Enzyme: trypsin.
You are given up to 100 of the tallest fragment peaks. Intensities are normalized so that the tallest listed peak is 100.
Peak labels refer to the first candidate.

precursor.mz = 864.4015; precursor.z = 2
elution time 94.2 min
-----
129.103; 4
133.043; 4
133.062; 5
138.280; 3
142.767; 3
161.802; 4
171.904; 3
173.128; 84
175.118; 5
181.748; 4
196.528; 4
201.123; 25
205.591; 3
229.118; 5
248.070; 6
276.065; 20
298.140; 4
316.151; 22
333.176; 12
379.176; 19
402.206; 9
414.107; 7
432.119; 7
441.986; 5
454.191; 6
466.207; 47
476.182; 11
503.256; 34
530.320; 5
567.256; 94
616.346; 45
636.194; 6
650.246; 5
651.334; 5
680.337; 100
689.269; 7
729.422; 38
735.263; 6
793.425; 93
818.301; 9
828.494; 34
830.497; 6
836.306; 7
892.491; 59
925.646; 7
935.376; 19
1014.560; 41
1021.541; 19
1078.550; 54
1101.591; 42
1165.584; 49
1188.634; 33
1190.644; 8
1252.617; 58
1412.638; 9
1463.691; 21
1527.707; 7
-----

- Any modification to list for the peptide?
  Yes, the peptide is modified: carbamidomethylation on C4 and oxidation on M15.

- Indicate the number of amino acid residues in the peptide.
  Peptide length = 16 residues.

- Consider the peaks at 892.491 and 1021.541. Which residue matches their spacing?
  The peaks are 129.050 apart, matching glutamate (E) with residue mass 129.043.

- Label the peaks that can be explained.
  y6: 680.337
y5: 567.256
y7: 793.425
a2: 173.128
y8: 892.491
y12: 1252.617
y10: 1078.550
y11: 1165.584
y4: 466.207
y6-CH4SO: 616.346
y11-CH4SO: 1101.591
y10-CH4SO: 1014.560
y7-CH4SO: 729.422
y8-CH4SO: 828.494
y5-CH4SO: 503.256
b2: 201.123
b3: 316.151
internal DC[Carbamidomethyl]: 276.065
y3: 379.176
b9: 935.376
y9: 1021.541
b4: 476.182
y13: 1412.638
y4-CH4SO: 402.206
b8-H2O: 818.301
b8: 836.306
internal C[Carbamidomethyl]S: 248.070
internal ID: 229.118
y1: 175.118
b6: 650.246
imm(C(cam)): 133.043
b3-H2O: 298.140

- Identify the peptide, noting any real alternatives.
  * SIDC[Carbamidomethyl]SSGEVIITSGM[Oxidation]R: secure

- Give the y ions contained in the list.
  y1, y3, y4, y5, y6, y7, y8, y9, y10, y11, y12 and y13.